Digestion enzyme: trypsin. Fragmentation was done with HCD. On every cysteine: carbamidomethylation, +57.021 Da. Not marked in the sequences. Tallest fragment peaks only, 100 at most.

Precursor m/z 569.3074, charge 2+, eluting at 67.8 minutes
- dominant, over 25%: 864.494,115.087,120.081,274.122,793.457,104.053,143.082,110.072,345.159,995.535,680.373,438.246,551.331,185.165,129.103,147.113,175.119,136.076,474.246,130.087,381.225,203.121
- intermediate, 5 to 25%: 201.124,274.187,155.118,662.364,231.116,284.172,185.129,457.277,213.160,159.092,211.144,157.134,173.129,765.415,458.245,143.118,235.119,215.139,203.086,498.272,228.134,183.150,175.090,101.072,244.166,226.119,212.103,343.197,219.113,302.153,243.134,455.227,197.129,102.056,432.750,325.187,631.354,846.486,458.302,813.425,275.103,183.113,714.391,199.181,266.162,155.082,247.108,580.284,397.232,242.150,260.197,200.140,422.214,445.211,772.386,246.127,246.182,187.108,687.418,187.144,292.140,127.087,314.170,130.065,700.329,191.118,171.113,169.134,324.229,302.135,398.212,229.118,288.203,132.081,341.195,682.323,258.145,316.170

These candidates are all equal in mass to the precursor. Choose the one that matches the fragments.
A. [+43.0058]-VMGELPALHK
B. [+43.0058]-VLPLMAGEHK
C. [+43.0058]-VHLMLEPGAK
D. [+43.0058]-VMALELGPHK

Best fit: D

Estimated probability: 99%
Fragment ions: 102.056 imm. E | 104.053 imm. M | 110.072 imm. H | 115.087 a1 | 127.087 internal GP-CO | 129.103 y1-H2O | 130.087 y1-NH3 | 143.082 b1 | 143.118 internal LG-CO | 147.113 y1 | 155.082 internal GP | 157.134 internal AL-CO | 171.113 internal LG | 175.090 internal MA-CO | 185.129 internal AL | 203.086 internal MA | 215.139 internal LE-CO | 235.119 internal PH | 243.134 internal LE | 246.127 a2 | 266.162 y2-H2O | 274.122 b2 | 284.172 y2 | 292.140 internal GPH | 314.170 internal ALE | 316.170 internal MAL | 345.159 b3 | 381.225 y3 | 397.232 y7++ | 432.750 y8++ | 438.246 y4 | 445.211 internal MALE | 458.245 b4 | 498.272 y9++ | 551.331 y5 | 662.364 y6-H2O | 680.373 y6 | 793.457 y7 | 846.486 y8-H2O | 864.494 y8 | 995.535 y9